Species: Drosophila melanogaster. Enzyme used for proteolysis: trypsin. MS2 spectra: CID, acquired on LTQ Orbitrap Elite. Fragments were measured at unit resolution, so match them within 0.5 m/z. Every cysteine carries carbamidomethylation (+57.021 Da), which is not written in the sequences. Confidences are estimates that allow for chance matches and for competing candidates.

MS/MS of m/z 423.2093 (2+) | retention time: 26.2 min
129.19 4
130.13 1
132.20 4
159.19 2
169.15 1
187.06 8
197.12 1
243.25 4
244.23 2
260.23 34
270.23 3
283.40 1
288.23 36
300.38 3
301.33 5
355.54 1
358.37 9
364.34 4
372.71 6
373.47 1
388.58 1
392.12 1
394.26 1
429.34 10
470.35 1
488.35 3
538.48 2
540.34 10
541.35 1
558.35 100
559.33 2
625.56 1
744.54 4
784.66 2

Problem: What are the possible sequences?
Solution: TWEAGPGK
Conf.: 0.99
Alternative assignments: none

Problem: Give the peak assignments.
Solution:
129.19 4 y1-H2O
130.13 1 unassigned
132.20 4 unassigned
159.19 2 immonium W
169.15 1 unassigned
187.06 8 unassigned
197.12 1 unassigned
243.25 4 unassigned
244.23 2 unassigned
260.23 34 a2
270.23 3 b2-H2O
283.40 1 unassigned
288.23 36 b2
300.38 3 unassigned
301.33 5 y3
355.54 1 unassigned
358.37 9 y4
364.34 4 unassigned
372.71 6 y7(2+)
373.47 1 unassigned
388.58 1 unassigned
392.12 1 unassigned
394.26 1 unassigned
429.34 10 y5
470.35 1 unassigned
488.35 3 b4
538.48 2 unassigned
540.34 10 y6-H2O
541.35 1 unassigned
558.35 100 y6
559.33 2 y6 M+1
625.56 1 unassigned
744.54 4 y7
784.66 2 unassigned

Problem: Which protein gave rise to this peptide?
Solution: Period circadian protein (per, P07663), residues 207 to 214.

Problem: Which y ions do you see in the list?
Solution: y3, y4, y5, y6 and y7.